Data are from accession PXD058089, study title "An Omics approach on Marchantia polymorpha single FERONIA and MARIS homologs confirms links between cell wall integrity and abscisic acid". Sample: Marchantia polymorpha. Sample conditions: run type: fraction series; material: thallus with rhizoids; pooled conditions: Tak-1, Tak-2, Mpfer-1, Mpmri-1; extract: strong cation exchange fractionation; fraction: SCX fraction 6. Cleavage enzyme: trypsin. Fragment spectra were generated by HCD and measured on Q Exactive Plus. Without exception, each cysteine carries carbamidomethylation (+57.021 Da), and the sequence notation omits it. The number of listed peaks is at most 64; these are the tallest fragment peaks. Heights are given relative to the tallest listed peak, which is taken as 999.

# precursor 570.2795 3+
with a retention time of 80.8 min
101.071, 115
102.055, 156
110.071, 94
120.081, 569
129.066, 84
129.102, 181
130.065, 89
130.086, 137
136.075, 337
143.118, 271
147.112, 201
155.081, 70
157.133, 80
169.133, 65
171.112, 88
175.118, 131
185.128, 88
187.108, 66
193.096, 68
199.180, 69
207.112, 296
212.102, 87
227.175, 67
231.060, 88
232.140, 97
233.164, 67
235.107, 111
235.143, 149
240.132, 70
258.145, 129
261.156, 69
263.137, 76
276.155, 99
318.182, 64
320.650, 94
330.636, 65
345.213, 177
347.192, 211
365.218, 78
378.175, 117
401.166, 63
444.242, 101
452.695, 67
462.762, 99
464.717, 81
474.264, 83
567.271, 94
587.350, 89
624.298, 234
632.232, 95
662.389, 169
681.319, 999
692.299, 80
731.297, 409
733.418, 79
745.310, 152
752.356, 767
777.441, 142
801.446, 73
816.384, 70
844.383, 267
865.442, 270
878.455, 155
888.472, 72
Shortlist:
1. VGDEVCALLAGGGYAEK (99%)
Chemical formula: C73H117N19O26S | Theoretical neutral mass: 1707.8138 Da | Precursor error: +1.7 ppm | Species: Marchantia polymorpha | Order taken from the database: V1-E4, V5-A7, G13-Y14
Interpreted peaks: 101.071 AG-28 internal | 102.055 imm(E) | 129.066 AG internal | 129.102 a2 | 130.086 y1-17 | 136.075 imm(Y) | 147.112 y1 | 157.133 AL-28 internal | 185.128 AL internal | 199.180 LL-28 internal | 207.112 YA-28 internal | 227.175 LL internal | 235.107 YA internal | 258.145 y2-18 | 276.155 y2 | 347.192 y3 | 401.166 b4 | 567.271 y5 | 624.298 y6 | 681.319 y7 | 731.297 b7 | 752.356 y8 | 844.383 b8 | 865.442 y9